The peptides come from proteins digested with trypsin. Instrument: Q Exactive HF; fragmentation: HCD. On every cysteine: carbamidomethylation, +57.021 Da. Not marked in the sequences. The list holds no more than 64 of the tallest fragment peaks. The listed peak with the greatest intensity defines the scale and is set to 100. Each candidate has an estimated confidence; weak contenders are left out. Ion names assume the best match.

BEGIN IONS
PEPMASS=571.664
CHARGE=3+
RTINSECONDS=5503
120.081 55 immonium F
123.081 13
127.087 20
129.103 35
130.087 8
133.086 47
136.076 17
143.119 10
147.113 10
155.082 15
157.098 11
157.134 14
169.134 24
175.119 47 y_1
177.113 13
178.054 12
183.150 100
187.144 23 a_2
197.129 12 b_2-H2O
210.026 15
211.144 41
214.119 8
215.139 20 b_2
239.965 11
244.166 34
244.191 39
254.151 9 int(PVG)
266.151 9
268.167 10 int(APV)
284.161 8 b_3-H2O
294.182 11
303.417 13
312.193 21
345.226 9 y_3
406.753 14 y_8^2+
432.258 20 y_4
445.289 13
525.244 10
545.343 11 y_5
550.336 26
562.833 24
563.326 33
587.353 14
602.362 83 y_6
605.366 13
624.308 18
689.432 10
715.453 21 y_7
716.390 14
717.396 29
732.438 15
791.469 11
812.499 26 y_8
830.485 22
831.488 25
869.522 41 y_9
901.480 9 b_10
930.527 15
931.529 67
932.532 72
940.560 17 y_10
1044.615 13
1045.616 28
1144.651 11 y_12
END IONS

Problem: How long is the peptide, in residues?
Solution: It has 18 residues.

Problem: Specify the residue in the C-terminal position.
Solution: That is arginine (R).

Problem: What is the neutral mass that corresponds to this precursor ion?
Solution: First m/z − 1.00728, then × 3: 1711.970 Da.

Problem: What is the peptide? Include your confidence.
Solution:
1) LTSAPVGFAGPIGLSGIR (secure, 99%)

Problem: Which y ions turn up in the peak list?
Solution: y1, y3, y4, y5, y6, y7, y8, y9, y10 and y12.

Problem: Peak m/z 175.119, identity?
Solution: At m/z 175.119 the ion is y_1, which denotes the last residue (R), charge 1+.